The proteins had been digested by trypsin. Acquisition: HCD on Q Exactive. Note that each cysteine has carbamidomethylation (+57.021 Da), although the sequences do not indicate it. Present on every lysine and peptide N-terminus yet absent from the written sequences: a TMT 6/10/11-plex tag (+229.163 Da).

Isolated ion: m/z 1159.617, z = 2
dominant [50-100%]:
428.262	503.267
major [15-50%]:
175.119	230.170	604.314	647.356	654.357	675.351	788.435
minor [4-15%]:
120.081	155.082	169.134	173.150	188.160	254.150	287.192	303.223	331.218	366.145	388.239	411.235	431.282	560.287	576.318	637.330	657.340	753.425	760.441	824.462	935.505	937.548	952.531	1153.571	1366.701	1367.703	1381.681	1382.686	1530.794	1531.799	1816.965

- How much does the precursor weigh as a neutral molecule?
  2317.219 Da [(m/z − 1.00728) × 2].

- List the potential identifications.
  TGDTAIFW[+31.9898]VELAVPEGPVR
Confidence: good

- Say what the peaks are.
  m/z 175.119: y1 +R
m/z 428.262: y4 +GPV
m/z 654.357: y6 +PE
m/z 753.425: y7 +V
m/z 824.462: y8 +A
m/z 937.548: y9 +L
m/z 1530.794: y13
m/z 331.218: b1 +T
m/z 388.239: b2 +G
m/z 503.267: b3 +D
m/z 604.314: b4 +T
m/z 675.351: b5 +A
m/z 788.435: b6 +I
m/z 935.505: b7 +F
m/z 1153.571: b8 +W[+31.9898]
m/z 1381.681: b10 +VE
m/z 411.235: y4-NH3
m/z 637.330: y6-NH3
m/z 1366.701: y12-NH3
m/z 657.340: b5-H2O
m/z 303.223: a1
m/z 576.318: a4
m/z 647.356: a5
m/z 760.441: a6
m/z 155.082: int GP
m/z 254.150: int GPV
m/z 366.145: int FW[+31.9898]
m/z 120.081: imm. F
m/z 230.170: tag ion
m/z 1367.703: y12-NH3 13C
m/z 1382.686: b10 13C
m/z 1531.799: y13 13C

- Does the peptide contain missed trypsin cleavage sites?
  It has none.

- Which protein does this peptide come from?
  Obscurin (Obscn, A2AAJ9), residues 432 to 450.

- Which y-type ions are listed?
  y1, y4, y6, y7, y8, y9 and y13.